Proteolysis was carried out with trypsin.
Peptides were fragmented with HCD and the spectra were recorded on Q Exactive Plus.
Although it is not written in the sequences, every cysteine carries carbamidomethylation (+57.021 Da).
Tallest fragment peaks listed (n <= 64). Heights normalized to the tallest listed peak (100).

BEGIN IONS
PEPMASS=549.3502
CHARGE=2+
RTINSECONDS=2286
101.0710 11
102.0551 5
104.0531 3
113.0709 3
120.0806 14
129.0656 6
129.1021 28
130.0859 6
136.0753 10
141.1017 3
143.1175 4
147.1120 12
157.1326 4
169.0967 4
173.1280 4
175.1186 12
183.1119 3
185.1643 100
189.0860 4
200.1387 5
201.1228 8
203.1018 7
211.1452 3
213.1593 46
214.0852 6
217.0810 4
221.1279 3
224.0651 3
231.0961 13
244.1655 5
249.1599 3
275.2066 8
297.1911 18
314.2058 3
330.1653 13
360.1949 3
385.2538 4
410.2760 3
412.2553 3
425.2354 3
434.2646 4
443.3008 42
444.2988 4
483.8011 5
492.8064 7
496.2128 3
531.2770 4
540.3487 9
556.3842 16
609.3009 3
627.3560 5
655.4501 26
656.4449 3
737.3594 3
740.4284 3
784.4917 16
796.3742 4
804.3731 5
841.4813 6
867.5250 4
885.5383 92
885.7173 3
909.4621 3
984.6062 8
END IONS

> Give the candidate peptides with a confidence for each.
IVTEVLPAKK, confident

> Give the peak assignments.
a(2) (185.1643), y(8) (885.5383), b(2) (213.1593), y(4) (443.3008), y(1)-H2O (129.1021), y(6) (655.4501), internal-PAK (297.1911), y(7) (784.4917), y(5) (556.3842), internal-TE (231.0961), internal-VTE (330.1653), y(1) (147.1120), precursor-H2O++ (540.3487), y(9) (984.6062), internal-VT (201.1228), y(2) (275.2066), y(9)++ (492.8064), internal-TE-CO (203.1018), y(1)-NH3 (130.0859), imm. E (102.0551), y(9)-H2O++ (483.8011), internal-AK (200.1387), internal-VT-CO (173.1280), y(8)-H2O (867.5250), y(8)-H2O++ (434.2646), internal-PA (169.0967), b(3) (314.2058), internal-PA-CO (141.1017), internal-LP (211.1452), internal-LPAK (410.2760), internal-VT-H2O (183.1119), b(4)-H2O (425.2354)
Probably co-isolated: SGHVDIQPAQEAPAPK (3+), giving y(2) (244.1655), y(4) (412.2553), b(5) (496.2128), b(6) (609.3009), b(7) (737.3594)